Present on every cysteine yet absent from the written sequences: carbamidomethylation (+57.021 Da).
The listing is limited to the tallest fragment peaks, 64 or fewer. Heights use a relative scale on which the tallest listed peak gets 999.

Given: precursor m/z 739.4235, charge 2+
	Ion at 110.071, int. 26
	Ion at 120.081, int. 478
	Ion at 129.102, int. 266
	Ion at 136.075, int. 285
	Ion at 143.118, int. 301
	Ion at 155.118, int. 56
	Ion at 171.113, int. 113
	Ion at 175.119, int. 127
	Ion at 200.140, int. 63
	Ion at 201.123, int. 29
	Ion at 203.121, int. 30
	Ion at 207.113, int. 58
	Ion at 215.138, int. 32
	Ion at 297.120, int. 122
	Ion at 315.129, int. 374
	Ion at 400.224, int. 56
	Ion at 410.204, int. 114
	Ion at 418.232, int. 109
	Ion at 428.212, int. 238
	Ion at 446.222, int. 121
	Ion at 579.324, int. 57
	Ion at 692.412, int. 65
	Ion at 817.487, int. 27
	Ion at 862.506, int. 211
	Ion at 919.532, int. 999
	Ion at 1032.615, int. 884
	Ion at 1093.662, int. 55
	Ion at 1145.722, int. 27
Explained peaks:
m/z 120.081: imm F
m/z 143.118: IG-CO internal
m/z 171.113: IG internal
m/z 175.119: y1
m/z 201.123: LS internal
m/z 215.138: TI internal
m/z 315.129: b4-H2O
m/z 418.232: a5
m/z 428.212: b5-H2O
m/z 446.222: b5
m/z 579.324: y5
m/z 692.412: y6
m/z 862.506: y8
m/z 919.532: y9
m/z 1032.615: y10
m/z 1145.722: y11
Proposed peptides:
- SGSTIIGGLLFGLSR, 0.99
Chemical formula: C66H112N18O20 | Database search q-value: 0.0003 | From protein: Undecaprenyl-diphosphatase (uppP, Q88IY7) | Location: 168-182 | Precursor neutral mass: 1476.832 Da | Stretches of unproven order: S1-T4, G8-L9, F11-S14

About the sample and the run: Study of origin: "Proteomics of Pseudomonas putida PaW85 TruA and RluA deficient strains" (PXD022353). The origin of the sample is Pseudomonas putida KT2440. Conditions of this sample: strain: PaW85 (KT2440 isogenic); material: whole cells; genotype: wild type; medium: M9 glucose + casamino acids; time: mid-log phase. Digestion was done with trypsin. The instrument was LTQ Orbitrap XL.